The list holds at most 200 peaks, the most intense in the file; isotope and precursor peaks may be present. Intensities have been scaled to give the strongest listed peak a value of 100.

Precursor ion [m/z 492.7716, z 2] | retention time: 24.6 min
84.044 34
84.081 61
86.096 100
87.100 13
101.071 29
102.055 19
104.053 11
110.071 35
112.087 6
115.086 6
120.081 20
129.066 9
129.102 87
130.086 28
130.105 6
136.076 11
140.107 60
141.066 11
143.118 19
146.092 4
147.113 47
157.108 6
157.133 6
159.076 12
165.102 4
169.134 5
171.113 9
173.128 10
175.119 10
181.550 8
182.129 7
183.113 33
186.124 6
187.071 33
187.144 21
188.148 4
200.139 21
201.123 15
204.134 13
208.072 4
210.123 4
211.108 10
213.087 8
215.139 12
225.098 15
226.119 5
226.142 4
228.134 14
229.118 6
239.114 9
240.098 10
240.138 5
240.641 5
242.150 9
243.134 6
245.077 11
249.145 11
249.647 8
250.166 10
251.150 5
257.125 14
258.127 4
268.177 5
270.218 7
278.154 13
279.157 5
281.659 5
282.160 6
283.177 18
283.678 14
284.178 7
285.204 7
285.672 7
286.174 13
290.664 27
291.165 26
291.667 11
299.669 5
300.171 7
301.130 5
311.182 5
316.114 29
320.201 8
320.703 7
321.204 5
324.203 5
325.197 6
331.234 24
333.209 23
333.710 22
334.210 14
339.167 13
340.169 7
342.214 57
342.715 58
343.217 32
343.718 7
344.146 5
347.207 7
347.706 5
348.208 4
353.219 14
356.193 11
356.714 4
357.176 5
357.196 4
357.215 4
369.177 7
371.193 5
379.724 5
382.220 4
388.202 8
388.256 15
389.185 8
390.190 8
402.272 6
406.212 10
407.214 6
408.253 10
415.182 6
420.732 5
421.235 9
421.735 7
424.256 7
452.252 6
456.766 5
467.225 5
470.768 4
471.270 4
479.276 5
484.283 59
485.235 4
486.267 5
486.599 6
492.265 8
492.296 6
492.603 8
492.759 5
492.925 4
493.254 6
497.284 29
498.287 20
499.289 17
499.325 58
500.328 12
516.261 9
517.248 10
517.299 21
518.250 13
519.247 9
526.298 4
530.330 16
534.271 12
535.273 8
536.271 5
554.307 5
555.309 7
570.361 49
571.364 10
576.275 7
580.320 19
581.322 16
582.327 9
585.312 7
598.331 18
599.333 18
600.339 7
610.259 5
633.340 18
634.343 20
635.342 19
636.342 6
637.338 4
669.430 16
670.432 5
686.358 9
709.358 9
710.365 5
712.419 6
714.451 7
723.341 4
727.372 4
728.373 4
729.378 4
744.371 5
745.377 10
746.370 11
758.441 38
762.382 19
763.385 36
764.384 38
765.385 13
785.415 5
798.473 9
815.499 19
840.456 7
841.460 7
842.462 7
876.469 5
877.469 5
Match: ADEVAPAK[Propionyl]K
Posterior probability: 0.90
Mods: propionylation on K8 | Chemical formula: C43H73N11O15 | Precursor error: -0.1 ppm | Bond coverage: 7 of 8 | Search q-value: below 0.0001 | From protein: ATP-citrate synthase (ACLY, P53396) | Residues: 461-469 | Residues the ladder does not order: A1-D2
Identified fragments: Imm-E-H2O = 84.044, Imm-K-NH3 = 84.081, Imm-E = 102.055, y1-H2O+ = 129.102, y1-NH3+ = 130.086, y1-H2O+ iso1 = 130.105, y1+ = 147.113, a2+ = 159.076, b2+ = 187.071, y4++ = 250.166, b3+ = 316.114, y2+ = 331.234, y3+ = 402.272, b4+ = 415.182, y4+ = 499.325, y4+ iso1 = 500.328, y5+ = 570.361, y5+ iso1 = 571.364, y6+ = 669.430, y6+ iso1 = 670.432, y7+ = 798.473

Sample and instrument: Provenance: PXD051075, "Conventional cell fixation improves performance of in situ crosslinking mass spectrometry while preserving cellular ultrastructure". The study's record names Escherichia coli and Homo sapiens. Sample details: strain: A549; material: cells; treatment: 4% formaldehyde fixation; dose: 1 mM labeling reagent; time: 30 min labeling; medium: Ham's F-12K with 10% FBS. Digested with trypsin. Recorded with HCD fragmentation (instrument: Orbitrap Eclipse).